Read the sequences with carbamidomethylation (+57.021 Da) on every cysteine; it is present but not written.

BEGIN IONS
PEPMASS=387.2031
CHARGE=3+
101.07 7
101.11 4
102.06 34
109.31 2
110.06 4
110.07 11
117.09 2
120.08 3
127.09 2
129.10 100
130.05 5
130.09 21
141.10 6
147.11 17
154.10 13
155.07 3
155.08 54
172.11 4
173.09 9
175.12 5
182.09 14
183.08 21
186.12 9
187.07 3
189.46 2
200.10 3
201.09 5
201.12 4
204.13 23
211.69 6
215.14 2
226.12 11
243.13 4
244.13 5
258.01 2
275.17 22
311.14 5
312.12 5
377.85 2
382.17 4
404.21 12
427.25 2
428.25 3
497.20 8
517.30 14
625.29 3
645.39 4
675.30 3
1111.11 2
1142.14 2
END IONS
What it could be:
1. QAEADKLEAGK, probability 99%
PTMs: none
Formula: C48H82N14O19
Theoretical neutral mass: 1158.5881 Da
Precursor mass error: -0.5 ppm
Explained intensity: 66%
Bonds covered: 7 of 10
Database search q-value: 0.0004
Protein match: Peptide chain release factor 2 (prfB, A0AAE5ZBJ8)
Residues: 306-316
Protein's organism: Cupriavidus necator
What each peak is: [(101.07, "a1"), (101.11, "immonium K"), (102.06, "immonium E"), (129.10, "y1-H2O"), (130.09, "y1-NH3"), (147.11, "y1"), (172.11, "a2"), (182.09, "b2-H2O"), (183.08, "b2-NH3"), (186.12, "y2-H2O"), (200.10, "b2"), (204.13, "y2"), (275.17, "y3"), (311.14, "b3-H2O"), (312.12, "b3-NH3"), (382.17, "b4-H2O"), (404.21, "y4"), (428.25, "int ADKL"), (497.20, "b5-H2O"), (517.30, "y5"), (625.29, "b6-H2O"), (645.39, "y6")]

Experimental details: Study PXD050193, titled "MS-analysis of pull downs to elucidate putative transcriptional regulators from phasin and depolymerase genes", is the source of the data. The sample derives from Cupriavidus necator H16. Experimental condition: strain: Re2058/pCB113 (derived from H16); material: promoter pull-down eluate from crude protein extract; medium: mineral salts medium with canola oil and urea; treatment: promoter DNA pull-down. The protein sample was treated with trypsin for digestion. These spectra were measured on Q Exactive HF. Fragment peaks have been charge-reduced to 1+ wherever their charge could be determined.